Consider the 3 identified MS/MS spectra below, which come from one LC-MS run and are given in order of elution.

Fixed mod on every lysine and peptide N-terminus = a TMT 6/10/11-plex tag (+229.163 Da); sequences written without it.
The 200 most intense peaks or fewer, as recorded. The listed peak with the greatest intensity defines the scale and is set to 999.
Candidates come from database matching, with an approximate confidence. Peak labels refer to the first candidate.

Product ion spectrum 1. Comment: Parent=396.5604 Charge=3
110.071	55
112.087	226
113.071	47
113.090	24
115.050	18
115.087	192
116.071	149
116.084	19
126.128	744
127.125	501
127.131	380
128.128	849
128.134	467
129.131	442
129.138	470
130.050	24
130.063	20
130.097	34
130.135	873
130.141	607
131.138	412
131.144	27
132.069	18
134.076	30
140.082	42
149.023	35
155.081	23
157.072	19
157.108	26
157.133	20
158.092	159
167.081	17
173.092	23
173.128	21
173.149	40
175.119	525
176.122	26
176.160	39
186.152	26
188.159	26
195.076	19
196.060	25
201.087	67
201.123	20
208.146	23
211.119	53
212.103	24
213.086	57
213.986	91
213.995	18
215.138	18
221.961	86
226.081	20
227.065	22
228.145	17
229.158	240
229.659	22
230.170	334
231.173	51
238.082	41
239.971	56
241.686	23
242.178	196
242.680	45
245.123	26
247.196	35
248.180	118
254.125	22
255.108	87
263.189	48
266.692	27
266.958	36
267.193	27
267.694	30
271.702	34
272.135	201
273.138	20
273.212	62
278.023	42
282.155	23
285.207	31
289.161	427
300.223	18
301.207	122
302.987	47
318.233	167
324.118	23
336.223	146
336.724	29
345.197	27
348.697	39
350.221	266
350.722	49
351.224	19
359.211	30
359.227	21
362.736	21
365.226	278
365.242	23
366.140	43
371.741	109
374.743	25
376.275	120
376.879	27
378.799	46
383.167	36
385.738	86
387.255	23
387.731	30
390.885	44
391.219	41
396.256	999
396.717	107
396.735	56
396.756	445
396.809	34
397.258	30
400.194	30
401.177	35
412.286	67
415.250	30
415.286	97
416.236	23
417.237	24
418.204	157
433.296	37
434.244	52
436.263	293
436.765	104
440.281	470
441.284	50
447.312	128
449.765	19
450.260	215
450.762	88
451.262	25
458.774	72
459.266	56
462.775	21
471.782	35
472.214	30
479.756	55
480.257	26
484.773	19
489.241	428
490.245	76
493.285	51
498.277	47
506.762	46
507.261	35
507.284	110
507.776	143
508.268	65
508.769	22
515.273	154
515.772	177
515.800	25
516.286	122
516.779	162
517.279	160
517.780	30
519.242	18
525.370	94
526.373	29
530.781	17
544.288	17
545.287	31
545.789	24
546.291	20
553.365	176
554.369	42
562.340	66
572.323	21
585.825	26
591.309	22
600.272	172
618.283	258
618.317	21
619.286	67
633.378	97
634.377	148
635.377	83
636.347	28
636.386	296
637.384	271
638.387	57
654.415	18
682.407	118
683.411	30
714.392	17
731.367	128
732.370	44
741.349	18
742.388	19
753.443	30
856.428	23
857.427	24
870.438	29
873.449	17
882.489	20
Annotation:
- 175.119: y1
- 289.161: y2
- 418.204: y3
- 489.241: y4
- 245.123: y4++
- 618.283: y5
- 731.367: y6
- 301.207: b1
- 229.158: b2++
- 350.221: b4++
- 385.738: b5++
- 450.260: b6++
- 507.284: b7++
- 157.108: y1-H2O
- 158.092: y1-NH3
- 272.135: y2-NH3
- 400.194: y3-H2O
- 401.177: y3-NH3
- 472.214: y4-NH3
- 600.272: y5-H2O
- 870.438: y7-NH3
- 440.281: b2-NH3
- 553.365: b3-NH3
- 682.407: b4-NH3
- 753.443: b5-NH3
- 882.489: b6-NH3
- 498.277: b7-H2O++
- 273.212: a1
- 390.885: precursor-NH3+++
- 173.092: internal EA-CO
- 201.087: internal EA
- 112.087: immonium R-NH3
- 230.170: cleaved tag
- 126.128: reporter
- 127.125: reporter
- 127.131: reporter
- 128.128: reporter
- 128.134: reporter
- 129.131: reporter
- 129.138: reporter
- 130.135: reporter
- 130.141: reporter
- 131.138: reporter
- 131.144: reporter
- 113.090: immonium R-NH3 isotope
- 176.122: y1 isotope
- 229.659: b2++ isotope
- 231.173: cleaved tag isotope
- 273.138: y2-NH3 isotope
- 350.722: b4++ isotope
- 351.224: b4++ 2nd isotope
- 391.219: precursor-NH3+++ isotope
- 441.284: b2-NH3 isotope
- 450.762: b6++ isotope
- 451.262: b6++ 2nd isotope
- 490.245: y4 isotope
- 554.369: b3-NH3 isotope
- 619.286: y5 isotope
- 683.411: b4-NH3 isotope
- 732.370: y6 isotope
ID: ARIEAENR - confident, 99%

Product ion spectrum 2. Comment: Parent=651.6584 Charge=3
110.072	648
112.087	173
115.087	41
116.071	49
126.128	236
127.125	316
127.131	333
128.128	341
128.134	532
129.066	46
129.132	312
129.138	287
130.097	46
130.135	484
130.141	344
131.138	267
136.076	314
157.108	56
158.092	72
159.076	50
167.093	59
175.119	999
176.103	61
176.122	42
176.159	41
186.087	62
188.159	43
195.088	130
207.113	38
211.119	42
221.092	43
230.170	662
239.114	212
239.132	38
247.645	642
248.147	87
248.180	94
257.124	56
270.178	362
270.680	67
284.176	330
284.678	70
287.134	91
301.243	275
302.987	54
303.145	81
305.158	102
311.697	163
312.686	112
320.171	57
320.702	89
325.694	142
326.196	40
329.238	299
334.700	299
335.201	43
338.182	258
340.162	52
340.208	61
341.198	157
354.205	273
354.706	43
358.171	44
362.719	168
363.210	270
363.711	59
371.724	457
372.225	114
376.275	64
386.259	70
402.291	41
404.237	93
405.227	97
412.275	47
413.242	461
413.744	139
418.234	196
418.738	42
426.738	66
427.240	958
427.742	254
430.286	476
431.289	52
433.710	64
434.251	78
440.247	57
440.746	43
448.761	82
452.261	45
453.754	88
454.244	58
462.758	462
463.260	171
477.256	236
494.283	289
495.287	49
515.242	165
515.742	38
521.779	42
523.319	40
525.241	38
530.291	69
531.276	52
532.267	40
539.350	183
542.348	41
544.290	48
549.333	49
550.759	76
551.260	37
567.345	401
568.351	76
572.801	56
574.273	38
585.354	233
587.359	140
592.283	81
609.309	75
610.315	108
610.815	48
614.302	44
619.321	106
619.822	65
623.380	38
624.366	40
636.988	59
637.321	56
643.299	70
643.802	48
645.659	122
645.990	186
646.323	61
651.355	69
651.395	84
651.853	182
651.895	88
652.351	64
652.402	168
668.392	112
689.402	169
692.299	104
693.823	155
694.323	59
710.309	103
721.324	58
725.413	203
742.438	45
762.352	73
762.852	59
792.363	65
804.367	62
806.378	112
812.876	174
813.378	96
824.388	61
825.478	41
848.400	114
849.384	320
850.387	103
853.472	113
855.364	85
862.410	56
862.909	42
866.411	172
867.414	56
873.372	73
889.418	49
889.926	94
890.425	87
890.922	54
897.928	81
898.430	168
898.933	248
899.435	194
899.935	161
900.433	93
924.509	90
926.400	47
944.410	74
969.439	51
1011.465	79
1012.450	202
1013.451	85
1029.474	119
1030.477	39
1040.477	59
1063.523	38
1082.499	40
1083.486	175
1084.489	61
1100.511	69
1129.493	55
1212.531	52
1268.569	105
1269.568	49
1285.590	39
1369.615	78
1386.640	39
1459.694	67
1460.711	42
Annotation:
- 175.119: y1
- 494.283: y3
- 247.645: y3++
- 609.309: y4
- 305.158: y4++
- 866.411: y7
- 433.710: y7++
- 1029.474: y8
- 515.242: y8++
- 1100.511: y9
- 550.759: y9++
- 1285.590: y11
- 643.299: y11++
- 1386.640: y12
- 693.823: y12++
- 762.352: y13++
- 812.876: y14++
- 329.238: b1
- 430.286: b2
- 567.345: b3
- 284.176: b3++
- 668.392: b4
- 334.700: b4++
- 725.413: b5
- 363.210: b5++
- 853.472: b6
- 427.240: b6++
- 924.509: b7
- 462.758: b7++
- 544.290: b8++
- 572.801: b9++
- 1459.694: b12
- 157.108: y1-H2O
- 158.092: y1-NH3
- 477.256: y3-NH3
- 239.132: y3-NH3++
- 592.283: y4-NH3
- 721.324: y5-NH3
- 792.363: y6-NH3
- 848.400: y7-H2O
- 849.384: y7-NH3
- 1011.465: y8-H2O
- 1012.450: y8-NH3
- 1082.499: y9-H2O
- 1083.486: y9-NH3
- 1268.569: y11-NH3
- 1369.615: y12-NH3
- 804.367: y14-NH3++
- 412.275: b2-H2O
- 549.333: b3-H2O
- 325.694: b4-H2O++
- 354.205: b5-H2O++
- 418.234: b6-H2O++
- 453.754: b7-H2O++
- 454.244: b7-NH3++
- 301.243: a1
- 402.291: a2
- 539.350: a3
- 825.478: a6
- 645.659: precursor-H2O+++
- 645.990: precursor-NH3+++
- 129.066: internal GA
- 159.076: internal TG
- 186.087: internal GQ
- 211.119: internal TH-CO
- 221.092: internal YG
- 239.114: internal TH
- 257.124: internal GQA
- 287.134: internal TGQ
- 320.171: internal YR
- 340.162: internal THT
- 358.171: internal TGQA
- 110.072: immonium H
- 112.087: immonium R-NH3
- 136.076: immonium Y
- 230.170: cleaved tag
- 126.128: reporter
- 127.125: reporter
- 127.131: reporter
- 128.128: reporter
- 128.134: reporter
- 129.132: reporter
- 129.138: reporter
- 130.135: reporter
- 130.141: reporter
- 131.138: reporter
- 176.122: y1 isotope
- 248.147: y3++ isotope
- 284.678: b3++ isotope
- 326.196: b4-H2O++ isotope
- 335.201: b4++ isotope
- 354.706: b5-H2O++ isotope
- 363.711: b5++ isotope
- 418.738: b6-H2O++ isotope
- 427.742: b6++ isotope
- 431.289: b2 isotope
- 463.260: b7++ isotope
- 495.287: y3 isotope
- 515.742: y8++ isotope
- 551.260: y9++ isotope
- 568.351: b3 isotope
- 643.802: y11++ isotope
- 646.323: precursor-NH3+++ isotope
- 694.323: y12++ isotope
- 762.852: y13++ isotope
- 813.378: y14++ isotope
- 850.387: y7-NH3 isotope
- 867.414: y7 isotope
- 1013.451: y8-NH3 isotope
- 1030.477: y8 isotope
- 1084.489: y9-NH3 isotope
- 1269.568: y11-NH3 isotope
ID: VTHTGQAYGAEDYRR - confident, 99%

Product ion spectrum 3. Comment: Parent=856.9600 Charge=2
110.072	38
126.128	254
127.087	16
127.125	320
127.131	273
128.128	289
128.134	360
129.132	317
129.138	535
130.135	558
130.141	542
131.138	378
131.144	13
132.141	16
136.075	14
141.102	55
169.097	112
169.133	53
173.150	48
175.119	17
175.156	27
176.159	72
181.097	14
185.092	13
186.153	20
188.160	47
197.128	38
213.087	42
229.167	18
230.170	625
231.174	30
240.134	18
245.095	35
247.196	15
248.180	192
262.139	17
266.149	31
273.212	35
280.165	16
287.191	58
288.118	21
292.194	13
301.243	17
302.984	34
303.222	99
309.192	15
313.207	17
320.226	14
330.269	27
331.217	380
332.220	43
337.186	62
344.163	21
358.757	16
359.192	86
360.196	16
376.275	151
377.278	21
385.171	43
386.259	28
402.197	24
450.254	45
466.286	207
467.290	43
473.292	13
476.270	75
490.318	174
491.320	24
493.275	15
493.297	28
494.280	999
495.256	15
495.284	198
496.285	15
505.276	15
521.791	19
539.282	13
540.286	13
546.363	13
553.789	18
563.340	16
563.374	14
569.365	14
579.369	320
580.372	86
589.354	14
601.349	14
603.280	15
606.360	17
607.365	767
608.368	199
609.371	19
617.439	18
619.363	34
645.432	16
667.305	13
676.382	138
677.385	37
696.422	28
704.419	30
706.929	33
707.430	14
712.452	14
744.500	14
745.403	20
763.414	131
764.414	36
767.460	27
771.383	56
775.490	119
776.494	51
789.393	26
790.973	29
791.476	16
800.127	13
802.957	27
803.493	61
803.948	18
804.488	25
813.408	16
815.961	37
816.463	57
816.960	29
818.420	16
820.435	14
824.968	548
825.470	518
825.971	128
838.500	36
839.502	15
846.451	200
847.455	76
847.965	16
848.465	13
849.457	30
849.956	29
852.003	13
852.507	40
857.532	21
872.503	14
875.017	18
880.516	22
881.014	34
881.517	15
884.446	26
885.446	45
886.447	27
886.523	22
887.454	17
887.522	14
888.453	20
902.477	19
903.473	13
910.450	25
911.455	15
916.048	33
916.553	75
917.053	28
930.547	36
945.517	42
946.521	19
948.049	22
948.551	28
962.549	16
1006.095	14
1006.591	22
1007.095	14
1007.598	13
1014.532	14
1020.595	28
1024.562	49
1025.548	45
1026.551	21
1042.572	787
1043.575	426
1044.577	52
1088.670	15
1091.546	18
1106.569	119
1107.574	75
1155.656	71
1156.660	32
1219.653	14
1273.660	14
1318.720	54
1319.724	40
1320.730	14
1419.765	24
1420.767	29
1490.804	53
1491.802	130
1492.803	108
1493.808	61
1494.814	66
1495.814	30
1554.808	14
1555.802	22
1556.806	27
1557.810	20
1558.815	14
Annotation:
- 376.275: y1
- 490.318: y2
- 619.363: y3
- 676.382: y4
- 763.414: y5
- 910.450: y6
- 1106.569: y8
- 553.789: y8++
- 1219.653: y9
- 331.217: b1
- 494.280: b2
- 607.365: b3
- 704.419: b4
- 803.493: b5
- 473.292: y2-NH3
- 601.349: y3-H2O
- 745.403: y5-H2O
- 846.451: y6-CH4SO
- 945.517: y7-CH4SO
- 1042.572: y8-CH4SO
- 521.791: y8-CH4SO++
- 1155.656: y9-CH4SO
- 1318.720: y10-CH4SO
- 476.270: b2-H2O
- 589.354: b3-H2O
- 886.523: b6-CH4SO
- 1273.660: b10-CH4SO
- 303.222: a1
- 466.286: a2
- 579.369: a3
- 775.490: a5
- 824.968: precursor-CH4SO++
- 169.133: internal PV-CO
- 197.128: internal PV
- 344.163: internal PVM(ox)
- 136.075: immonium Y
- 230.170: cleaved tag
- 126.128: reporter
- 127.125: reporter
- 127.131: reporter
- 128.128: reporter
- 128.134: reporter
- 129.132: reporter
- 129.138: reporter
- 130.135: reporter
- 130.141: reporter
- 131.138: reporter
- 131.144: reporter
- 132.141: reporter isotope
- 231.174: cleaved tag isotope
- 332.220: b1 isotope
- 377.278: y1 isotope
- 467.290: a2 isotope
- 491.320: y2 isotope
- 495.284: b2 isotope
- 496.285: b2 2nd isotope
- 580.372: a3 isotope
- 608.368: b3 isotope
- 609.371: b3 2nd isotope
- 677.385: y4 isotope
- 764.414: y5 isotope
- 776.494: a5 isotope
- 825.470: precursor-CH4SO++ isotope
- 825.971: precursor-CH4SO++ 2nd isotope
- 847.455: y6-CH4SO isotope
- 848.465: y6-CH4SO 2nd isotope
- 887.522: b6-CH4SO isotope
- 911.455: y6 isotope
- 946.521: y7-CH4SO isotope
- 1043.575: y8-CH4SO isotope
- 1044.577: y8-CH4SO 2nd isotope
- 1107.574: y8 isotope
- 1156.660: y9-CH4SO isotope
- 1319.724: y10-CH4SO isotope
- 1320.730: y10-CH4SO 2nd isotope
ID: TYIPVM(ox)SGENK - confident, 99%

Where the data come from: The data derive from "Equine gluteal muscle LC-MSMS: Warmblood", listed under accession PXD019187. Organism: Equus caballus. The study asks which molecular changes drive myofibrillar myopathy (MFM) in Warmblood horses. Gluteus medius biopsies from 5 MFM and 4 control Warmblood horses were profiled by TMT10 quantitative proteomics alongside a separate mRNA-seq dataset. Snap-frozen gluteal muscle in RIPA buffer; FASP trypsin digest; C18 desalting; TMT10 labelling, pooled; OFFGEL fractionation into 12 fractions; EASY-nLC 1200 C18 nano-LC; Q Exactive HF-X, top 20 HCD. Sample details: strain: Warmblood; material: gluteus medius muscle; mixed groups: myofibrillar myopathy and control horses in one TMT10 set; extract: RIPA buffer protein extract, tryptic peptides. Digest: trypsin.